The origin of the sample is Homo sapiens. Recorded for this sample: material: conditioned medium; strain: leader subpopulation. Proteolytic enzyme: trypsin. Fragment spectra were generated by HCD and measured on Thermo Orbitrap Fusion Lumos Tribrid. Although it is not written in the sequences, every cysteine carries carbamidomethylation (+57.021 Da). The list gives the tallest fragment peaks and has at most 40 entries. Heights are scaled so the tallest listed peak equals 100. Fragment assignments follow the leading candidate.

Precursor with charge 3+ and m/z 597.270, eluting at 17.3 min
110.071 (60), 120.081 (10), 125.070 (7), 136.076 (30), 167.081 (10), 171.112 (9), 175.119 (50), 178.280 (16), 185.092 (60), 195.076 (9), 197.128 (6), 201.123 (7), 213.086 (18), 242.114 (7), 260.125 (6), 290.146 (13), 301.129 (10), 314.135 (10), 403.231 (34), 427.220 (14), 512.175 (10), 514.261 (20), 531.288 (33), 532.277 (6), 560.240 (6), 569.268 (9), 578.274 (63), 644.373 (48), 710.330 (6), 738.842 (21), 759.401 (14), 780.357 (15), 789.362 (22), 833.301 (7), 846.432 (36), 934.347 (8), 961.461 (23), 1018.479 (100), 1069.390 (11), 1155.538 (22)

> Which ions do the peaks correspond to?
y9 at 1018.479, y10²⁺ at 578.274, imm H at 110.071, a2 at 185.092, y1 at 175.119, y5 at 644.373, y7 at 846.432, y3 at 403.231, y4 at 531.288, imm Y at 136.076, y8 at 961.461, y14²⁺ at 789.362, y10 at 1155.538, y13²⁺ at 738.842, y4-NH3 at 514.261, b2 at 213.086, y14-H2O²⁺ at 780.357, y6 at 759.401, y2 at 290.146, internal-YH at 301.129, b3 at 314.135, y10-H2O²⁺ at 569.268, b2-H2O at 195.076, internal-TGT-H2O at 242.114, internal-TGT at 260.125, y12²⁺ at 710.330

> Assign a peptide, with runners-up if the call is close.
DPTGTYHGDSDLQLDR
Confidence: 0.99

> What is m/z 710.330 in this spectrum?
The peak at m/z 710.330 comes from y12²⁺, that is, the last 12 residues (TYHGDSDLQLDR), charge 2+.

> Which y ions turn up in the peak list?
y1, y2, y3, y4, y5, y6, y7, y8, y9, y10, y12, y13 and y14.